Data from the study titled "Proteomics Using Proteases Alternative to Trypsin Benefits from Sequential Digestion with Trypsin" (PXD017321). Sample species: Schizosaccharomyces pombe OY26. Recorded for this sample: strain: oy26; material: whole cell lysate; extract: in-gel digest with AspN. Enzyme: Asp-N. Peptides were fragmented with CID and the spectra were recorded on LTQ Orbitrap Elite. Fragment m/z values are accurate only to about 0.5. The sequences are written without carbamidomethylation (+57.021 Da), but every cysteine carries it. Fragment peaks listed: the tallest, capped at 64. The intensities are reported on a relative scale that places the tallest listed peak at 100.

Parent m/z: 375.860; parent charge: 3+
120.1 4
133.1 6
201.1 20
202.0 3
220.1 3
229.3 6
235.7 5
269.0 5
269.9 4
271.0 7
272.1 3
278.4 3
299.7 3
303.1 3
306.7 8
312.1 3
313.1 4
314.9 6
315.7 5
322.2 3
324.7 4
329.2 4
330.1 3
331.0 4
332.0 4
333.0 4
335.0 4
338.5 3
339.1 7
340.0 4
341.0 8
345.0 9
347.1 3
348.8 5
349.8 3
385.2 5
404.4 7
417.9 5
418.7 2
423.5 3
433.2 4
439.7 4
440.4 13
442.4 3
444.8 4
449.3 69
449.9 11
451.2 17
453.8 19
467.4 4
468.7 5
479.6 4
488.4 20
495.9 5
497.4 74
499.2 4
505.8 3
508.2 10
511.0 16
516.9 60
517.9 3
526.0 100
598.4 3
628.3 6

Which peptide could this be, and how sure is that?
  DLRIGDHVSGG 0.99

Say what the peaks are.
526.0 b10(2+) | 497.4 b9(2+) | 449.3 y9(2+) | 516.9 b10-H2O(2+) | 488.4 b9-H2O(2+) | 201.1 a2 | 453.8 b8(2+) | 440.4 y9-H2O(2+) | 133.1 y2 | 628.3 y7 | 385.2 b3 | 220.1 y3

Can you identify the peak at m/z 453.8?
m/z 453.8: b8(2+), the first 8 residues (DLRIGDHV), charge 2+.

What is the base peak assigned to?
m/z 526.0, ion b10(2+), the first 10 residues (DLRIGDHVSG), charge 2+.

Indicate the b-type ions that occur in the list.
b3, b8, b9 and b10.